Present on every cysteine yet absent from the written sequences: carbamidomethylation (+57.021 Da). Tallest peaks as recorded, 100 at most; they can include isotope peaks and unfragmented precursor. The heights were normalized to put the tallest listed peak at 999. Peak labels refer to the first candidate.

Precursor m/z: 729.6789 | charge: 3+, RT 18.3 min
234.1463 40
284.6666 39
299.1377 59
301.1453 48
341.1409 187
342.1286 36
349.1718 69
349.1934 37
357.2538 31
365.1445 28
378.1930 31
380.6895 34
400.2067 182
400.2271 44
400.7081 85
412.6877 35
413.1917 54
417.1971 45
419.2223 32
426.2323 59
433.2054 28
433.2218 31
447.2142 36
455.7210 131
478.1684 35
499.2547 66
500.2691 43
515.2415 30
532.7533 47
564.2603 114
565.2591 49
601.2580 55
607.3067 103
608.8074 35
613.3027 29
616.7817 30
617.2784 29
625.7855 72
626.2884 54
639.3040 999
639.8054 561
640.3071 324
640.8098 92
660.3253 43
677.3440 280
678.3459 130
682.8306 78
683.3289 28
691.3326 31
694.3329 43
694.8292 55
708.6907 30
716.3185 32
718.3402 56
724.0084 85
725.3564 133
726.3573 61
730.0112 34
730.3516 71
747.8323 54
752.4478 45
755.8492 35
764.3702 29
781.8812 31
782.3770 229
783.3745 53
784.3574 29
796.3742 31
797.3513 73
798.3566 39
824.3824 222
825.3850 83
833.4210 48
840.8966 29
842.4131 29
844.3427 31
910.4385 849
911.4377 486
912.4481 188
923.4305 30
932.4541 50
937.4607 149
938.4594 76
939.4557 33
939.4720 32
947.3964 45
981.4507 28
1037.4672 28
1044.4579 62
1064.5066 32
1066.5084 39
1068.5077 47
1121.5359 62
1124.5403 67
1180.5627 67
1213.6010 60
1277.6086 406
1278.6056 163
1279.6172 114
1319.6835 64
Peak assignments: y2 +SK at 234.1463, y3 +D at 349.1718, y6 +GGT at 564.2603, y7 +L at 677.3440, y8 +M(+15.99) at 824.3824, y8²⁺ at 412.6877, y9 +L at 937.4607, y10 +E at 1066.5084, y12 +GG at 1180.5627, y13 +P at 1277.6086, y13²⁺ at 639.3040, y16²⁺ +EGQ at 796.3742, y20²⁺ at 1037.4672, b4 at 499.2547, b6 +PE at 725.3564, b7 +G at 782.3770, b8 +Q at 910.4385, b8²⁺ at 455.7210, b10 +PG at 1064.5066, b10²⁺ at 532.7533, b11 +G at 1121.5359, b12²⁺ +E at 625.7855, b14²⁺ +LM(+15.99) at 755.8492, b16²⁺ +LG at 840.8966, y7-NH3 at 660.3253, y13-CH4SO at 1213.6010, y13-CH4SO²⁺ at 607.3067, y14-H2O²⁺ at 694.3329, y14-NH3²⁺ at 694.8292, b7-H2O at 764.3702, b8-NH3²⁺ at 447.2142, b12-H2O²⁺ at 616.7817, p-NH3³⁺ at 724.0084, internal DPE at 342.1286, y6 13C at 565.2591, b12-H2O²⁺ 13C at 617.2784, b12²⁺ 13C at 626.2884, y13²⁺ 13C at 639.8054, y13²⁺ 13C2 at 640.3071, y13²⁺ 13C3 at 640.8098, y7 13C at 678.3459, b6 13C at 726.3573, b7 13C at 783.3745, y8 13C at 825.3850, b8 13C at 911.4377, b8 13C2 at 912.4481, y9 13C at 938.4594, y9 13C2 at 939.4557, y13 13C at 1278.6056, y13 13C2 at 1279.6172
Top hit: LNRDPEGQPGGELM(+15.99)LGGTDSK
Estimated probability: 0.99
Mods: oxidation on M14
Calculated monoisotopic mass: 2186.0274 Da
Precursor mass error: -5.7 ppm
Share of listed intensity explained: 75%
Cleavages seen: 16 of 20
Observed mass: 2186.015 Da
Specificity: one end was not made by the enzyme
Residues whose order the peaks leave open: N2-D4, G17-T18, S20-K21

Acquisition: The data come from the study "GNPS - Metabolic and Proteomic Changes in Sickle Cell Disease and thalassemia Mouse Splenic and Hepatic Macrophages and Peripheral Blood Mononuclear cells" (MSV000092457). The sample analysed here came from Mus musculus. Sample details: material: spleen macrophages; health: beta-thalassemia; genotype: Hbbth3/+ (heterozygous beta1/beta2 globin deletion). The digestion used trypsin. What were the spectra measured on? timsTOF Pro 2.